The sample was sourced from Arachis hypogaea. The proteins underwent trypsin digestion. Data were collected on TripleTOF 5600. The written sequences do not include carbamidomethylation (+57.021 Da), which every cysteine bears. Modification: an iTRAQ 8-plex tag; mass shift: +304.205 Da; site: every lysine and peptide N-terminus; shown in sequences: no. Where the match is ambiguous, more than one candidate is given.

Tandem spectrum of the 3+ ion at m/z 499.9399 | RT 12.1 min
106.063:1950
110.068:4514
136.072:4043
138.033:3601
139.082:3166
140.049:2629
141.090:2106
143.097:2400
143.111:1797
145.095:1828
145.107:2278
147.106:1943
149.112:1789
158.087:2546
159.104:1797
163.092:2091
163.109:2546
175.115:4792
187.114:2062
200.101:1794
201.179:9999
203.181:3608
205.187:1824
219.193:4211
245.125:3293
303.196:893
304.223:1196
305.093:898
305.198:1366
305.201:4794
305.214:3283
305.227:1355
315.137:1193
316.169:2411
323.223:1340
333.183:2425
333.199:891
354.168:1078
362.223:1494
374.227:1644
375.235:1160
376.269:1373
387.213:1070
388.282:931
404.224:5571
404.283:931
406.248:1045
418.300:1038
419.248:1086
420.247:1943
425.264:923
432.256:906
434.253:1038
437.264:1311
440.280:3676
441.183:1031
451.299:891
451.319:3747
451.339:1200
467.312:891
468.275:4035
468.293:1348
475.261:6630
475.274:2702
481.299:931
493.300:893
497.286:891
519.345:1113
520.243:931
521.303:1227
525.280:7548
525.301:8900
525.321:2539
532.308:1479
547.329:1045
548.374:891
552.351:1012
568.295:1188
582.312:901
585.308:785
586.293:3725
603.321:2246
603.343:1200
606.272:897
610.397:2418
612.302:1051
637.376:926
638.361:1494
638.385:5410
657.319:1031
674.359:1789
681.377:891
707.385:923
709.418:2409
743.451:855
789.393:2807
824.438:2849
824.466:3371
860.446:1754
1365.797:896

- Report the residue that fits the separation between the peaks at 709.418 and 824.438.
  The spacing of 115.020 matches aspartate (D), whose residue mass is 115.027.

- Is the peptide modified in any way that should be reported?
  None to report.

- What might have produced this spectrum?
    YGLADAQAAASR, confident

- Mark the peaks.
  y3 333.18, y4 404.22, y5 475.26, y6 603.32, y7 674.36, y8 789.39, b1 468.28, b2 525.30, b3 638.39, b4 709.42, b5 824.44, y2-17 245.13, y6-18 585.31, y6-17 586.29, y7-17 657.32, a1 440.28, a3 610.40, intact tag 305.21

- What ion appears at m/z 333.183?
  Ion y3 is the peak at m/z 333.183: the last 3 residues (ASR), charge 1+.

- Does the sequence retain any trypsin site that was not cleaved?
  No.

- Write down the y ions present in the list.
  y3, y4, y5, y6, y7 and y8.

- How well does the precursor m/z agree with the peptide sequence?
  theoretical_mz=499.9369; error=+5.9 ppm.